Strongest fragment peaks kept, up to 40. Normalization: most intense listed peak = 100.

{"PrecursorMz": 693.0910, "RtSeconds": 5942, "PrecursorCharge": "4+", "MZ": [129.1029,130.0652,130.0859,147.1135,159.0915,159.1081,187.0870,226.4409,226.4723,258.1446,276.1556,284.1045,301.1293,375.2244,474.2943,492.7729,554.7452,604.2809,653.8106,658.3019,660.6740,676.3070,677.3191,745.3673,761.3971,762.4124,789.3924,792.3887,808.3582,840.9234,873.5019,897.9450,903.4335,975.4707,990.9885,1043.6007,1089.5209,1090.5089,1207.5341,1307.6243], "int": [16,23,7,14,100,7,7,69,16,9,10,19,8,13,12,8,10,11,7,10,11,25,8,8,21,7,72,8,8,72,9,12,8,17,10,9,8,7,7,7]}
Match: MRGETTLWNPGC[+57.0215]DHAGIATQVVVEK (0.90)
Formula: C118H189N35O38S2
Calculated monoisotopic mass: 2768.3374 Da
Mass error: -0.9 ppm
Explained intensity: 65%
Backbone bonds with an ion: 11 of 24
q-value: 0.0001
Protein match: Valine--tRNA ligase (VARS1, P26640)
Taxon: Homo sapiens
Measured neutral mass: 2768.335 Da
Annotated peaks: 147.11 y1, 276.16 y2, 375.22 y3, 474.29 y4, 873.50 y8, 1043.60 y10, 792.39 y15(2+), 840.92 y16(2+), 897.95 y17(2+), 990.99 y18(2+), 676.31 b6, 789.39 b7, 975.47 b8, 1089.52 b9, 129.10 y1-H2O, 130.09 y1-NH3, 258.14 y2-H2O, 658.30 b6-H2O, 761.40 a7, 301.13 internal WN, 159.09 Imm-W

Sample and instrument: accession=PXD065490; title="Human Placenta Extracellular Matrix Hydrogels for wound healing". This sample is of Homo sapiens origin. Sample details: material: decellularized placental extracellular matrix. Digestion of the proteins employed trypsin. Acquisition instrument: Orbitrap Exploris 480.